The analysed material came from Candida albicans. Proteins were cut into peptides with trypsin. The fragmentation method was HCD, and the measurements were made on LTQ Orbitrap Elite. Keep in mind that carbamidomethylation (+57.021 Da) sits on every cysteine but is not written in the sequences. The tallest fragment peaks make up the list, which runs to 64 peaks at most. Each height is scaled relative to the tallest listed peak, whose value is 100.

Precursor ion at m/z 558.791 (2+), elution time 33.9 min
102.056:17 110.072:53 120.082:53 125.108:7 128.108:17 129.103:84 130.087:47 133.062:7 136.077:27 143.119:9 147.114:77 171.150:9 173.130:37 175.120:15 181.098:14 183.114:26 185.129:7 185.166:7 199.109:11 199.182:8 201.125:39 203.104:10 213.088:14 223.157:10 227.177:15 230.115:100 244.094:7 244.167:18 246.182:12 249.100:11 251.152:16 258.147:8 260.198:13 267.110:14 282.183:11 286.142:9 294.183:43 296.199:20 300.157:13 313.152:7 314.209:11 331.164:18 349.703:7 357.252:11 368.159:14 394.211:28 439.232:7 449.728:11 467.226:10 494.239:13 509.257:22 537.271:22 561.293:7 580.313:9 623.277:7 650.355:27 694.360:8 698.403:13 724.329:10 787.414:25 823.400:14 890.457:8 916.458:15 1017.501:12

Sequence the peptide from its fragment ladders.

The precursor sits at m/z 558.791 with charge 2+, so the neutral mass is 1115.567 Da.

y ladder, starting at 19.018 for water plus a proton, read from the C-terminus:
y1 147.114: +128.096 = K
y2 294.183: +147.069 = F
y4 537.271: +243.088 = maybe D + Q, or E + N, or G + W; order not shown
y5 650.355: +113.084 = L/I
y6 787.414: +137.059 = H
y7 916.458: +129.044 = E
y8 1017.501: +101.043 = T
Between the last y ion and the whole peptide (MH+): 99.07 = V

b series | from N-terminus | start H+ (1.007):
b2 201.125: +200.118 = maybe L/I + S, or T + V; order not shown
b4 467.226: +266.101 = maybe E + H; order not shown
b5 580.313: +113.087 = L/I
b6 694.360: +114.047 = N
b7 823.400: +129.040 = E
Taking water and the last b ion from MH+ leaves 275.16 = maybe F + K; order not shown

The spectrum matches VTEHLNEFK, whose calculated mass is 1115.561 Da. The steps do not tell L from I, so the letters chosen there are not shown by the ladders.

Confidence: 0.99
What each peak is: y1-H2O (129.103); y1 (147.114); imm H (110.072); imm F (120.082); y1-NH3 (130.087); y2 (294.183); b2 (201.125); a2 (173.130); y6++ (394.211); y5 (650.355); b2-H2O (183.114); y6 (787.414); y4 (537.271); y8++ (509.257); imm E (102.056); HL internal (251.152); y7 (916.458); EH internal (267.110); TEH internal (368.159); b7 (823.400); EHLN internal (494.239); y8 (1017.501); y7-H2O++ (449.728); EH-H2O internal (249.100); b4 (467.226); HL-CO internal (223.157); b5 (580.313); b6 (694.360); a4 (439.232); NE internal (244.094)